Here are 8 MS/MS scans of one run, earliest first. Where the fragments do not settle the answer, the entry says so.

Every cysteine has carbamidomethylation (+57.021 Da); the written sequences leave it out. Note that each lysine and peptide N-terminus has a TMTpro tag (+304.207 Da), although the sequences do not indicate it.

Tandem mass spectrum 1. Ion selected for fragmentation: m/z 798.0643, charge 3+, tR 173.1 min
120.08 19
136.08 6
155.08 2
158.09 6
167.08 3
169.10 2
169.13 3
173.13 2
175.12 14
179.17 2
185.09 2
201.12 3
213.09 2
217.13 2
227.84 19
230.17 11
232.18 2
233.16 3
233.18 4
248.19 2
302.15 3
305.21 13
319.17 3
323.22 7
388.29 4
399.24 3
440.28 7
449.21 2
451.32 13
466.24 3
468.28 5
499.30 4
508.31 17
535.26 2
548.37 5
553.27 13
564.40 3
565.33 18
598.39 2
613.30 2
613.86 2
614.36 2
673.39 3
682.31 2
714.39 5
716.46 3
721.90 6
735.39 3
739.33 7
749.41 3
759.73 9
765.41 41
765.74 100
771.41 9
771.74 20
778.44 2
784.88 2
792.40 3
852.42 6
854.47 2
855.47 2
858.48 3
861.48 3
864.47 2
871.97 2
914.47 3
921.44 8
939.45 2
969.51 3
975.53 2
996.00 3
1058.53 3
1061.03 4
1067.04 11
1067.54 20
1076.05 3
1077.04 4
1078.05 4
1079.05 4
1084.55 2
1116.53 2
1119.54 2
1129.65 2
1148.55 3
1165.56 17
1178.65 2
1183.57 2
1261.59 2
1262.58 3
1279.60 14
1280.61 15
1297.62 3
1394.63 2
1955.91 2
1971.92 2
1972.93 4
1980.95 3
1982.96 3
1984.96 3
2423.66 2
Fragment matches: y1+ +R = 175.12, y3+ +GS = 319.17, y4+ +F = 466.24, y5+ +S = 553.27, y6+ +E = 682.31, y7+ +G = 739.33, y8+ +L = 852.42, b1+ +Y = 468.28, b3++ +KD = 508.31, b4+ +N = 1129.65, b4++ = 565.33, b5++ +P = 613.86, y1-NH3+ = 158.09, y3-NH3+ = 302.15, y4-NH3+ = 449.21, y5-H2O+ = 535.26, y9-H3PO4+ = 921.44, y11-H3PO4+ = 1165.56, y12-H3PO4+ = 1279.60, y13-H3PO4+ = 1394.63, b3-H2O++ = 499.30, b7-H3PO4++ = 721.90, b8-H3PO4++ = 778.44, a1+ = 440.28, parent-H3PO4+++ = 765.41, parent-NH3+++ = 792.40, imm F = 120.08, imm Y = 136.08, intact tag = 305.21, b5++ isotope = 614.36, parent-H3PO4+++ isotope = 765.74, y12-H3PO4+ isotope = 1280.61
Assignment: YKDNPFS[Phospho]LGESFGSR, 99%
Protein match: ADP-ribosylation factor GTPase-activating protein 2 (ARFGAP2, Q8N6H7)

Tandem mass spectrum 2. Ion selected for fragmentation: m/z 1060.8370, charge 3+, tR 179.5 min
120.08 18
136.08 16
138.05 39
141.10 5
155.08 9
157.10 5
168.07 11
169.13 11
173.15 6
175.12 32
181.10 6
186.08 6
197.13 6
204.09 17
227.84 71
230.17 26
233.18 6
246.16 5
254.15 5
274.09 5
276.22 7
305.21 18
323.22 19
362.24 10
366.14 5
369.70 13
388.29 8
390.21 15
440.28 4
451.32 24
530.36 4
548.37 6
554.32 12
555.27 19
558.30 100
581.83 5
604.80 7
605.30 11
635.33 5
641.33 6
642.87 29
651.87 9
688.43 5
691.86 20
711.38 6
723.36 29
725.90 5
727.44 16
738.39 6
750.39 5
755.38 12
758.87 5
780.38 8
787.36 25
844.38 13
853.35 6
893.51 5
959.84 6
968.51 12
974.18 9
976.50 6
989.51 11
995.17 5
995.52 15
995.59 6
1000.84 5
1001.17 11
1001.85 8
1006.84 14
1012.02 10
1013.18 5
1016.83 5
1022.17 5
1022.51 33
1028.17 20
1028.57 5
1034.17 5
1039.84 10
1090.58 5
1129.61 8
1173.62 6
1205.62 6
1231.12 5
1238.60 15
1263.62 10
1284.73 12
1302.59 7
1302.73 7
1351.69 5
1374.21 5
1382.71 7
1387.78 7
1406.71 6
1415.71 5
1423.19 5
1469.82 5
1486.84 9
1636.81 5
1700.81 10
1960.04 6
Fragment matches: y1+ +R = 175.12, y2+ +A = 246.16, y4+ +GS = 390.21, y6+ +PA = 558.30, y9+ +GGT[Phospho] = 853.35, y11+ +PK = 1382.71, y11++ = 691.86, b1+ +G = 362.24, b4+ +M[Oxidation]YD = 787.36, b5+ +G = 844.38, b9+ = 1302.59, y7-H3PO4+ = 641.33, y9-H3PO4+ = 755.38, y11-H3PO4+ = 1284.73, y11-H3PO4++ = 642.87, b4-CH4SO+ = 723.36, b5-CH4SO+ = 780.38, b7-CH4SO+ = 976.50, b9-CH4SO+ = 1238.60, b10-CH4SO+ = 1351.69, b13-H3PO4+ = 1700.81, parent-H3PO4+++ = 1028.17, int(GPV) = 254.15, imm F = 120.08, imm Y = 136.08, intact tag = 305.21
Assignment: GM[Oxidation]YDGPVFDLTTT[Phospho]PKGGT[Phospho]PAGSAR, 70%; or GM[Oxidation]YDGPVFDLT[Phospho]TTPKGGT[Phospho]PAGSAR, 15%
Too few site-determining ions to place the modification firmly.
Protein match: Dihydropyrimidinase-related protein 3 (DPYSL3, Q14195)

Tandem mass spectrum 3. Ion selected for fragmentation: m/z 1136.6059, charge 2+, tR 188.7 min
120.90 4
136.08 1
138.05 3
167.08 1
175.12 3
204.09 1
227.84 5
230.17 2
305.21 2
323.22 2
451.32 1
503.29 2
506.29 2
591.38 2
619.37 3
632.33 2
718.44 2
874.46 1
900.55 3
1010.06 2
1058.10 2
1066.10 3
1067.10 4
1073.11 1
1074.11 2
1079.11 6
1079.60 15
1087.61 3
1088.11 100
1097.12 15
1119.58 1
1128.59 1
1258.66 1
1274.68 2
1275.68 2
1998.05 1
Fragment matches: y1+ +R = 175.12, y4+ +LTN = 503.29, y5+ +E = 632.33, y7+ +LE = 874.46, y10+ +PFR = 1274.68, b3+ +SGG = 506.29, b4+ +I = 619.37, b5+ +V = 718.44, b7-H3PO4+ = 900.55, a4+ = 591.38, parent-H3PO4++ = 1087.61, intact tag = 305.21, y10+ isotope = 1275.68
Assignment: SGGIVIS[Phospho]PFRLEELTNR, 90%
Protein match: Coiled-coil domain-containing protein 6 (CCDC6, Q16204)

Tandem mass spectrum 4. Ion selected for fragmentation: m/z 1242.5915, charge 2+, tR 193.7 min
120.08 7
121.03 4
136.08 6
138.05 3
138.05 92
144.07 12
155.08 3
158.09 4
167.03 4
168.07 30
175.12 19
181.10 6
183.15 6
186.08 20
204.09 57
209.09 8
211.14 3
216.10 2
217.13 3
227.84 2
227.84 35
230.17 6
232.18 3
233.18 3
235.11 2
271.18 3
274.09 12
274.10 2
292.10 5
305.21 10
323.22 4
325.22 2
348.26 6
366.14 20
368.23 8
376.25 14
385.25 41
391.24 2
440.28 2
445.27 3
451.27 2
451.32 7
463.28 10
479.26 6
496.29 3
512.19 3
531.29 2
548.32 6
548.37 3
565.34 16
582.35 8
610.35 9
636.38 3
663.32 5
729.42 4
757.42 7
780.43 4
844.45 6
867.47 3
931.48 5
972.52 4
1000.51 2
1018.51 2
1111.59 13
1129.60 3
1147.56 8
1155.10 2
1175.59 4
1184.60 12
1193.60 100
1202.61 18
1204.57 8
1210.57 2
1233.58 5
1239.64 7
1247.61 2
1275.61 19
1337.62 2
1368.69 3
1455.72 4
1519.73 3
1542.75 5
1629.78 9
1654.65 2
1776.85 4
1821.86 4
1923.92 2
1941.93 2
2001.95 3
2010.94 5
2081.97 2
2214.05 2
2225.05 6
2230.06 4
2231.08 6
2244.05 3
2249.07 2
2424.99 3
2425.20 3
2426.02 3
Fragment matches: y1+ +R = 175.12, y3+ +PL = 385.25, y5+ +PT[Phospho] = 663.32, y13+ = 1337.62, b1+ +A = 376.25, b2+ +S = 463.28, b3+ +F = 610.35, b4+ +F = 757.42, b5+ +S = 844.45, b6+ +S = 931.48, b7+ +S = 1018.51, b8+ +E = 1147.56, b9+ +G = 1204.57, b10+ +A = 1275.61, b12+ +PF = 1519.73, b16+ = 1821.86, y1-NH3+ = 158.09, y2-NH3+ = 271.18, y3-NH3+ = 368.23, y5-H3PO4+ = 565.34, y6-H3PO4+ = 636.38, y8-H3PO4+ = 780.43, y9-H3PO4+ = 867.47, y11-H3PO4+ = 1111.59, y13-H3PO4+ = 1239.64, y14-H3PO4+ = 1368.69, y15-H3PO4+ = 1455.72, y16-H3PO4+ = 1542.75, y17-H3PO4+ = 1629.78, y18-H3PO4+ = 1776.85, y19-H3PO4+ = 1923.92, y20-H3PO4+ = 2010.94, b2-H2O+ = 445.27, b7-H2O+ = 1000.51, b18-H3PO4+ = 2001.95, a1+ = 348.26, a3+ = 582.35, a4+ = 729.42, a10+ = 1247.61, parent-H3PO4++ = 1193.60, parent-H2O++ = 1233.58, int(PL-CO) = 183.15, int(PL) = 211.14, int(GSA) = 216.10, int(SF) = 235.11, int(SEG) = 274.10, imm F = 120.08, intact tag = 305.21
Assignment: ASFFSSSEGAPFSGSAPT[Phospho]PLR, 99%
Protein match: Transcription factor Gibbin (AHDC1, Q5TGY3)

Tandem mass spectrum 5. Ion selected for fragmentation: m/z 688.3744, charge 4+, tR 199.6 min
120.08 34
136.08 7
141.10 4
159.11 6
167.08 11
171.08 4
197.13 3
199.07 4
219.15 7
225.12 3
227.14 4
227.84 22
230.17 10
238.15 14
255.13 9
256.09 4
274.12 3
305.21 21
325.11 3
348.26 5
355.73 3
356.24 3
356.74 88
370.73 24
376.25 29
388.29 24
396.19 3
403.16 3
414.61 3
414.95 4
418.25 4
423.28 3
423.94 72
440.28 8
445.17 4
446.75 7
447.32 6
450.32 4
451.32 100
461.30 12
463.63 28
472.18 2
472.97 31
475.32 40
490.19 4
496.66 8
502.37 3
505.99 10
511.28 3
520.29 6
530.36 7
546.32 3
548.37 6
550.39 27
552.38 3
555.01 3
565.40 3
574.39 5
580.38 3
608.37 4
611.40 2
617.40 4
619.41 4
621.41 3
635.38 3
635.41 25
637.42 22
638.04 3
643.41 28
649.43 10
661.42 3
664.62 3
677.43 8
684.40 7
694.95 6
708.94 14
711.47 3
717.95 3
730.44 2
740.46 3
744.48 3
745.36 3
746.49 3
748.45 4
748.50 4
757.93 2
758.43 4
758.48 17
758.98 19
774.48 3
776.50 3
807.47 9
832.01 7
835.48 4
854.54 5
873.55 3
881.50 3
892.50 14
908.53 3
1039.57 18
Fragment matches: y1+ +K = 451.32, y2+ +V = 550.39, y3+ +S = 637.42, b1+ +A = 376.25, b2+ +V = 475.32, b3+ +V = 574.39, b7++ = 684.40, b8++ +F = 757.93, b9++ +V = 807.47, y3-H2O+ = 619.41, y4-H2O+ = 748.45, y5-H3PO4+ = 835.48, y5-H3PO4++ = 418.25, y6-H3PO4+ = 892.50, y6-H3PO4++ = 446.75, y7-H3PO4+ = 1039.57, y7-H3PO4++ = 520.29, b4-H3PO4+ = 643.41, b5-H3PO4+ = 740.46, b7-H3PO4++ = 635.41, b8-H3PO4++ = 708.94, b9-H3PO4++ = 758.48, b10-H3PO4++ = 832.01, a1+ = 348.26, a2+ = 447.32, int(PK-CO) = 502.37, int(PK) = 530.36, int(KF-CO) = 552.38, int(KF) = 580.38, int(PKF) = 677.43, int(PPKF) = 774.48, int(PKFV) = 776.50, int(PPKFV) = 873.55, imm F = 120.08, intact tag = 305.21, b8++ isotope = 758.43, b9-H3PO4++ isotope = 758.98
Assignment: AVVS[Phospho]PPKFVFGS[Phospho]ESVK, 90%; or AVVS[Phospho]PPKFVFGSES[Phospho]VK, 5%
Too few site-determining ions to place the modification firmly.

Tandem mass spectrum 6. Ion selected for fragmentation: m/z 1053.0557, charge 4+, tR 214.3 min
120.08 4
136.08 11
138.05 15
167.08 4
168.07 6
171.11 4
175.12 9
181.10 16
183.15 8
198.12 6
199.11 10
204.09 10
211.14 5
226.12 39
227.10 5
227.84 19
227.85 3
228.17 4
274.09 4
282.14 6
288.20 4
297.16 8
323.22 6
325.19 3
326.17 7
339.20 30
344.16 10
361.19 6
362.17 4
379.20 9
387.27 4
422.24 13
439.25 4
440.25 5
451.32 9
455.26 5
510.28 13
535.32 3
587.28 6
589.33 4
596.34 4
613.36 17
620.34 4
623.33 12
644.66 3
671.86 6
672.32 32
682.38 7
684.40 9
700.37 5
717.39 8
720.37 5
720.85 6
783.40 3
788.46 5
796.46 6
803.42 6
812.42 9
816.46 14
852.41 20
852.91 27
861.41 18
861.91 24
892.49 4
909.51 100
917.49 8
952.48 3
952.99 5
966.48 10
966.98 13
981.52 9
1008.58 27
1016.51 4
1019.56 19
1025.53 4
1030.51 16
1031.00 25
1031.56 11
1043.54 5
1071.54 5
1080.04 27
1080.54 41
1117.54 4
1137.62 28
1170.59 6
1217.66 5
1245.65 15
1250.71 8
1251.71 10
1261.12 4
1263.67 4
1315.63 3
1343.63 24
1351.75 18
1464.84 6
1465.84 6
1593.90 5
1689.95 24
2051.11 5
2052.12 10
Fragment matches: y1+ +R = 175.12, y2+ +L = 288.20, y3+ +V = 387.27, y5+ +PE = 613.36, y6+ +A = 684.40, y8+ +PQ = 909.51, y8++ = 455.26, y9+ +V = 1008.58, y10+ +E = 1137.62, y11+ +L = 1250.71, y12+ +T = 1351.75, y13+ +L = 1464.84, y15+ +PQ = 1689.95, y18+ +PTY = 2051.11, b4+ = 796.46, b7+ +GPS[Phospho] = 1117.54, b9+ +PE = 1343.63, b9++ = 672.32, b10++ +P = 720.85, b13++ +PPS = 861.41, b15++ +PL = 966.48, b16++ +Q = 1030.51, b17++ +V = 1080.04, y5-NH3+ = 596.34, y8-NH3+ = 892.49, b7-H3PO4+ = 1019.56, b7-H3PO4++ = 510.28, b9-H3PO4+ = 1245.65, b9-H3PO4++ = 623.33, b10-H3PO4++ = 671.86, b13-H3PO4++ = 812.42, b13-H2O++ = 852.41, b15-H3PO4++ = 917.49, b16-H3PO4++ = 981.52, b17-NH3++ = 1071.54, b19-NH3++ = 1170.59, a9+ = 1315.63, int(PT-CO) = 171.11, int(PT-H2O) = 181.10, int(PL-CO) = 183.15, int(PQ-CO) = 198.12, int(PT) = 199.11, int(PL) = 211.14, int(PQ) = 226.12, int(PE) = 227.10, int(PPS) = 282.14, int(PQA) = 297.16, int(QVP) = 325.19, int(EVP) = 326.17, int(PLQ) = 339.20, int(PTY-H2O) = 344.16, int(PTY) = 362.17, int(PPPS) = 379.20, int(LEVP) = 439.25, int(PQLT) = 440.25, int(PLQVP) = 535.32, int(PTYPQ) = 587.28, int(PPPSPL) = 589.33, int(PPSPLQ) = 620.34, int(PQLTLE) = 682.38, int(PTYPQL) = 700.37, imm F = 120.08, imm Y = 136.08, b13-H2O++ isotope = 852.91, b13++ isotope = 861.91, b15++ isotope = 966.98, b16++ isotope = 1031.00, b17++ isotope = 1080.54, y11+ isotope = 1251.71, y13+ isotope = 1465.84, y18+ isotope = 2052.12
Assignment: STFRGPS[Phospho]PEPPPSPLQVPTYPQLTLEVPQAPEVLR, 99%
Protein match: Nck-associated protein 5-like (NCKAP5L, Q9HCH0)

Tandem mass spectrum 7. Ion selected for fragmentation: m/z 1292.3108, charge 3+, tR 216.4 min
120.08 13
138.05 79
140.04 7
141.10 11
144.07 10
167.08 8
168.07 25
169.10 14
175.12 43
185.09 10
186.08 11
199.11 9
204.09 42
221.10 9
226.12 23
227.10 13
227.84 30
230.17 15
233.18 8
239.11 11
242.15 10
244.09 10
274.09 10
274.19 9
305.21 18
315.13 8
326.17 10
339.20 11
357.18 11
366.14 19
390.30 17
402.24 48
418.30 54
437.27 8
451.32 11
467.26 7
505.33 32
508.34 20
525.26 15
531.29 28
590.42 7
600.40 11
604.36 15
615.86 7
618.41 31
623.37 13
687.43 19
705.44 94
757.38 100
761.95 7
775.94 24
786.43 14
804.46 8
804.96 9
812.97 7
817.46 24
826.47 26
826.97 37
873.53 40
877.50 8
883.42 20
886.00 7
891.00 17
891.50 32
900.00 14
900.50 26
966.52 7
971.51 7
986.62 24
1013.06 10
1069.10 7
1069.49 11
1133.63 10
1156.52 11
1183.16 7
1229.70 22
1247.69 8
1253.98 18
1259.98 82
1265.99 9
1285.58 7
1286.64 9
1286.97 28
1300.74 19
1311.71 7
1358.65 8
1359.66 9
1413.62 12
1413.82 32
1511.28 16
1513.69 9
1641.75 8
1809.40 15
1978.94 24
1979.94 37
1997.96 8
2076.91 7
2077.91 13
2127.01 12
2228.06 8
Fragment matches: y1+ +R = 175.12, y2+ +V = 274.19, y4+ +GA = 402.24, y5+ +E = 531.29, y7+ +PE = 757.38, y19+ = 2076.91, b1+ +L = 418.30, b2+ +S = 505.33, b3+ +L = 618.41, b4+ +S = 705.44, b6+ +PA = 873.53, b7+ +L = 986.62, b9+ +QD = 1229.70, b10+ +A = 1300.74, b11+ +L = 1413.82, b12++ +H = 775.94, b13++ +T = 826.47, b14++ +F = 900.00, b17++ +PQL = 1069.10, y9-H3PO4+ = 883.42, y11-H3PO4+ = 1069.49, y12-H3PO4+ = 1156.52, y14-H3PO4+ = 1413.62, y19-H3PO4+ = 1978.94, b3-H2O+ = 600.40, b4-H2O+ = 687.43, b13-H2O++ = 817.46, b14-H2O++ = 891.00, a1+ = 390.30, a3+ = 590.42, parent-NH3+++ = 1286.64, int(PA-CO) = 141.10, int(SP-H2O) = 167.08, int(PA) = 169.10, int(SP) = 185.09, int(PE-CO) = 199.11, int(HT-H2O) = 221.10, int(PQ) = 226.12, int(PE) = 227.10, int(HT) = 239.11, int(LQ) = 242.15, int(QD) = 244.09, int(QDA) = 315.13, int(PQL) = 339.20, int(LQD) = 357.18, int(PQLQ) = 467.26, int(PALQD) = 525.26, imm F = 120.08, intact tag = 305.21, b13++ isotope = 826.97, b14-H2O++ isotope = 891.50, b14++ isotope = 900.50, parent-NH3+++ isotope = 1286.97, y19-H3PO4+ isotope = 1979.94, y19+ isotope = 2077.91
Assignment: LSLSPALQDALHTFPQLQVEQSGEGS[Phospho]PEEGAVR, 99%
Protein match: Proline-rich protein 12 (PRR12, Q9ULL5)

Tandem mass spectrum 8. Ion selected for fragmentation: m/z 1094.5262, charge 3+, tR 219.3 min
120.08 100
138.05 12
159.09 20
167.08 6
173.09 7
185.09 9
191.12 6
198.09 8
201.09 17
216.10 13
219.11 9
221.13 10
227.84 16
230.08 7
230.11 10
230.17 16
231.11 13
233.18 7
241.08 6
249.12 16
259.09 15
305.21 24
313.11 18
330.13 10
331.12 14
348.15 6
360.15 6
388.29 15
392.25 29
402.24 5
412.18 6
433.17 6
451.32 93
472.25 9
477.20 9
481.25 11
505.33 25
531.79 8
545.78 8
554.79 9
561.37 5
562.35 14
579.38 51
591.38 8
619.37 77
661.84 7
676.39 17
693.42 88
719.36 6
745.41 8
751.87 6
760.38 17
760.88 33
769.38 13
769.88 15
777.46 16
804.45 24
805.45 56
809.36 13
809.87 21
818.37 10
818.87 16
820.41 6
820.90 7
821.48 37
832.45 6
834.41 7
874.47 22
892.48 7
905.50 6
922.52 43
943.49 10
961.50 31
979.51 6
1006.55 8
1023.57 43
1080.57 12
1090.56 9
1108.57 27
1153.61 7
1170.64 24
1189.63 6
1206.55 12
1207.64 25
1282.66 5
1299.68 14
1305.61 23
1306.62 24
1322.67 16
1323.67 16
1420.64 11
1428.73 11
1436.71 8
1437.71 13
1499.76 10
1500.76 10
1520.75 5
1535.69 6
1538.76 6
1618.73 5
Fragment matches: y1+ +K = 451.32, y2+ +Q = 579.38, y3+ +N = 693.42, y4+ +Q = 821.48, y5+ +T = 922.52, y6+ +T = 1023.57, y7+ +F = 1170.64, y8+ +E = 1299.68, y9+ +E = 1428.73, y10+ +A = 1499.76, b1+ +S = 392.25, b2+ +L = 505.33, b3+ +N = 619.37, b4+ +W = 805.45, b5+ +S = 892.48, b7+ +S[Phospho]F = 1206.55, b8+ +V = 1305.61, b9+ +D = 1420.64, y2-H2O+ = 561.37, y2-NH3+ = 562.35, y3-NH3+ = 676.39, y4-NH3+ = 804.45, y5-NH3+ = 905.50, y6-NH3+ = 1006.55, y7-NH3+ = 1153.61, y8-NH3+ = 1282.66, b5-H2O+ = 874.47, b6-H3PO4+ = 961.50, b7-H3PO4+ = 1108.57, b8-H3PO4+ = 1207.64, b9-H3PO4+ = 1322.67, b10-H3PO4+ = 1436.71, a3+ = 591.38, a4+ = 777.46, int(AE-CO) = 173.09, int(FA-CO) = 191.12, int(NT-H2O) = 198.09, int(AE) = 201.09, int(NT) = 216.10, int(FA) = 219.11, int(TF-CO) = 221.13, int(DN) = 230.08, int(TQ) = 230.11, int(TF-H2O) = 231.11, int(EE-H2O) = 241.08, int(TF) = 249.12, int(EE) = 259.09, int(DNT-H2O) = 313.11, int(AEE) = 330.13, int(DNT) = 331.12, int(FAE) = 348.15, int(FAEE) = 477.20, imm F = 120.08, imm W = 159.09, intact tag = 305.21, b8+ isotope = 1306.62, b9-H3PO4+ isotope = 1323.67, b10-H3PO4+ isotope = 1437.71, y10+ isotope = 1500.76
Assignment: SLNWSS[Phospho]FVDNTFAEEFTTQNQK, 85%; or SLNWS[Phospho]SFVDNTFAEEFTTQNQK, 10%
Too few site-determining ions to place the modification firmly.
Protein match: LIM domain and actin-binding protein 1 (LIMA1, Q9UHB6)

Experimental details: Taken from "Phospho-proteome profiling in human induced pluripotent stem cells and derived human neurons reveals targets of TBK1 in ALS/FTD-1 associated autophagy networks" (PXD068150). Taxonomy: Homo sapiens. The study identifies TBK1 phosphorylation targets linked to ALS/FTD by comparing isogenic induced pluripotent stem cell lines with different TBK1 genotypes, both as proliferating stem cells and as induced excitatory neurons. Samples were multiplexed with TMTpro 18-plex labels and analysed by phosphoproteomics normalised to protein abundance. The sample: method: TMTpro 18-plex, Orbitrap HCD MS2. The protease used was trypsin. Fragmented using HCD.